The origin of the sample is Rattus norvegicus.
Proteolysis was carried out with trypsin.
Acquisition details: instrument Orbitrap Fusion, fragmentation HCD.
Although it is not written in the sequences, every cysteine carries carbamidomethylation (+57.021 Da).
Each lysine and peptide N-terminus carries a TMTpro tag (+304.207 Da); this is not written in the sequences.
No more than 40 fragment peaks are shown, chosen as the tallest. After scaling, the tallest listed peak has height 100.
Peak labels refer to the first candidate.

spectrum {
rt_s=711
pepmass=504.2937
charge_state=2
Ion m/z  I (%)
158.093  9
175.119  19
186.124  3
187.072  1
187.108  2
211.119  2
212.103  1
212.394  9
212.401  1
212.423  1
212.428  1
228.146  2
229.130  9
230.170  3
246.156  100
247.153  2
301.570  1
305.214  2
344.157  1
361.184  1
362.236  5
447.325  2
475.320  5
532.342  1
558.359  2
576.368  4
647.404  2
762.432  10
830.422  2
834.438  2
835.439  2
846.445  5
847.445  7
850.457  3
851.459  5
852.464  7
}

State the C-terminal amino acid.
Arginine, i.e. R.

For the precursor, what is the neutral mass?
With 1.00728 as the proton mass, (m/z − 1.00728) × 2 = 1006.573 Da.

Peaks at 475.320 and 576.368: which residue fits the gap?
A gap of 101.048 fits threonine (T), residue mass 101.048.

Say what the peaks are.
175.119: y1 +R
246.156: y2 +A
361.184: y3 +D
362.236: b1 +G
475.320: b2 +L
576.368: b3 +T
647.404: b4 +A
762.432: b5 +D
158.093: y1-NH3
228.146: y2-H2O
229.130: y2-NH3
344.157: y3-NH3
558.359: b3-H2O
447.325: a2
187.072: AD internal
305.214: whole tag

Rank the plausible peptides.
* GLTADAR, 99%

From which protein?
Proteasome subunit alpha type-1 (Psma1, P18420), residues 76 to 82; the same sequence is also encoded elsewhere (other genes: 3).

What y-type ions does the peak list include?
y1, y2 and y3.

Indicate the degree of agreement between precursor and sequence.
Calculated m/z: 504.2939; error: -0.3 ppm.